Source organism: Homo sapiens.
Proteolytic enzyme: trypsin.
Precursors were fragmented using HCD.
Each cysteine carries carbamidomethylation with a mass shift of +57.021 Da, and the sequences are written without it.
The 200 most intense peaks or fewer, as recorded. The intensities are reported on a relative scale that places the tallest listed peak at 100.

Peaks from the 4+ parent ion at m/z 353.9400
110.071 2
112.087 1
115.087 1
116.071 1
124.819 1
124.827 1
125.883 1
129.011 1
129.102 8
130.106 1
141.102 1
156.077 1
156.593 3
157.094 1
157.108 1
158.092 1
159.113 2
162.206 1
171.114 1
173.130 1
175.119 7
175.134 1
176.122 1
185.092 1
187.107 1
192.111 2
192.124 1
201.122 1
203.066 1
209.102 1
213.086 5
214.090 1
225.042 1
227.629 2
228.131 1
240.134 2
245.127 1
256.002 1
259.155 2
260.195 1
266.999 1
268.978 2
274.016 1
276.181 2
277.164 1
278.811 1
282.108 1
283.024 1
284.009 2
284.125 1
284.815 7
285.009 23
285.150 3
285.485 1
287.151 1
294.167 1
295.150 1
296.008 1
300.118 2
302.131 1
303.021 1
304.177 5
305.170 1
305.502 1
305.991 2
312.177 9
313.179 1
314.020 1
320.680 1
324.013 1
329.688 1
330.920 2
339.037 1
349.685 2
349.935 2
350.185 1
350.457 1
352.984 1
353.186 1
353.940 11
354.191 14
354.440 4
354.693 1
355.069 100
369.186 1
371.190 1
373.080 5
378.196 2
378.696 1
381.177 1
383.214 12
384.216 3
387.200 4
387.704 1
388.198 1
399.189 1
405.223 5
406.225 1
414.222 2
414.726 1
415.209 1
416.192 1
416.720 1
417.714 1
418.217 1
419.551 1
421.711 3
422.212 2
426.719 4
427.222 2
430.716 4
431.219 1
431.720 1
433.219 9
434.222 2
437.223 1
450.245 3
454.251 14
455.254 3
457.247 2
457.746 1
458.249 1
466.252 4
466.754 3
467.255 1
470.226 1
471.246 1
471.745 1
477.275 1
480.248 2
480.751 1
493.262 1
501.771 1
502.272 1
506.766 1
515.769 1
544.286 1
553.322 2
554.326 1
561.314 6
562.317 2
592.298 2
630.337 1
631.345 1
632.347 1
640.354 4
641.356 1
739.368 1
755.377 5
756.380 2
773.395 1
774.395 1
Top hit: RFEKPDSVAAHR
Probability: 99%
Other contenders: none
Molecular formula: C61H97N21O18 | Calculated monoisotopic mass: 1411.7320 Da | Share of listed intensity explained: 52% | Taxon: Homo sapiens | Observed mass: 1411.731 Da
Annotation: 175.12 is y1, 312.18 is y2, 156.59 is y2++, 383.21 is y3, 192.11 is y3++, 454.25 is y4, 227.63 is y4++, 553.32 is y5, 277.16 is y5++, 640.35 is y6, 320.68 is y6++, 755.38 is y7, 378.20 is y7++, 426.72 is y8++, 284.82 is y8+++, 419.55 is y11+++, 304.18 is b2, 433.22 is b3, 561.31 is b4, 329.69 is b5++, 773.40 is b6, 387.20 is b6++, 430.72 is b7++, 480.25 is b8++, 515.77 is b9++, 157.11 is y1-H2O, 158.09 is y1-NH3, 294.17 is y2-H2O, 295.15 is y2-NH3, 437.22 is y4-NH3, 369.19 is y7-H2O++, 417.71 is y8-H2O++, 287.15 is b2-NH3, 415.21 is b3-H2O, 416.19 is b3-NH3, 544.29 is b4-NH3, 421.71 is b7-H2O++, 471.25 is b8-H2O++, 506.77 is b9-H2O++, 276.18 is a2, 405.22 is a3, 349.69 is precursor-NH3++++, 353.94 is precursor++++, 159.11 is int SV-CO, 171.11 is int VA, 185.09 is int PD-CO, 187.11 is int SV, 203.07 is int DS, 209.10 is int AH, 213.09 is int PD, 282.11 is int PDS-H2O, 300.12 is int PDS, 399.19 is int PDSV, 470.23 is int EKPD, 110.07 is imm(H), 112.09 is imm(R-NH3), 157.09 is y2++ 13C, 176.12 is y1 13C, 214.09 is int PD 13C, 228.13 is y4++ 13C, 285.15 is y8+++ 13C, 285.49 is y8+++ 13C2, 313.18 is y2 13C, 349.94 is precursor-NH3++++ 13C, 350.19 is precursor-NH3++++ 13C2, 354.19 is precursor++++ 13C, 354.44 is precursor++++ 13C2, 354.69 is precursor++++ 13C3, 378.70 is y7++ 13C, 384.22 is y3 13C, 387.70 is b6++ 13C, 406.23 is a3 13C, 422.21 is b7-H2O++ 13C, 427.22 is y8++ 13C, 431.22 is b7++ 13C, 431.72 is b7++ 13C2, 434.22 is b3 13C, 455.25 is y4 13C, 471.75 is b8-H2O++ 13C, 480.75 is b8++ 13C, 554.33 is y5 13C, 562.32 is b4 13C, 641.36 is y6 13C, 756.38 is y7 13C, 774.40 is b6 13C